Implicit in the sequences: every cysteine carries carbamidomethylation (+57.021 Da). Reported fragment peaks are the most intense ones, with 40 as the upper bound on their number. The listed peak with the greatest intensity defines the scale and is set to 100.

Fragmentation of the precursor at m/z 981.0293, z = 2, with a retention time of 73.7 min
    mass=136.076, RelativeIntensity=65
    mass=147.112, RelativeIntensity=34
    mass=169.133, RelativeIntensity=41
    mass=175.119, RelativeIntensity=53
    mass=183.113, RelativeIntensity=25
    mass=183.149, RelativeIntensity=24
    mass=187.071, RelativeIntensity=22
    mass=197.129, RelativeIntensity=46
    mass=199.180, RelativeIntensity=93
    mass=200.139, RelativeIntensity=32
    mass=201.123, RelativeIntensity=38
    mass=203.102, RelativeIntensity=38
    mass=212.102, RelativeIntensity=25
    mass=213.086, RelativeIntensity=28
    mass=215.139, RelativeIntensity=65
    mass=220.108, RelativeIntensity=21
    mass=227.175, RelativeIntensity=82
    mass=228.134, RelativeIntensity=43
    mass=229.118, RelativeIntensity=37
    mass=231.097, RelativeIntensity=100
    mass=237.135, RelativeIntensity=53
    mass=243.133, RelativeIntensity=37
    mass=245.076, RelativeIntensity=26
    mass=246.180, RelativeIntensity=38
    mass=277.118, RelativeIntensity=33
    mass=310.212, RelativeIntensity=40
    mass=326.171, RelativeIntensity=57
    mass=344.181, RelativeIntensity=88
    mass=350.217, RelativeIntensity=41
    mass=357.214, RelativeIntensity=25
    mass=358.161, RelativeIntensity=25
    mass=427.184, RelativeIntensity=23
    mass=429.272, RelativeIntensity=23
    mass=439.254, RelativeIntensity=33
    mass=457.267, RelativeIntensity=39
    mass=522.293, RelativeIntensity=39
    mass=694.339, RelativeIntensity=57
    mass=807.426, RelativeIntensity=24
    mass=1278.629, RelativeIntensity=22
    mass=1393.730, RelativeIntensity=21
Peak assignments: {"y1": 147.112, "a2": 199.180, "b2": 227.175, "y2": 246.180, "b3-H2O": 310.212, "internal LTE-H2O": 326.171, "internal LTE": 344.181, "y3-H2O": 357.214, "internal LDE": 358.161, "a4": 429.272, "b4-H2O": 439.254, "b4": 457.267, "y4": 522.293, "y6": 694.339, "y7": 807.426, "y11": 1278.629}
Hits: {"ILTELLDELNIGDFEVK": "near certain"}
Modified residues: none; Intensity explained: 43%; Neutral mass: 1960.044 Da; Order taken from the database: T3-E4, D7-N10, G12-D13, F14-E15

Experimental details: Cleavage enzyme: trypsin. Fragmentation method: HCD.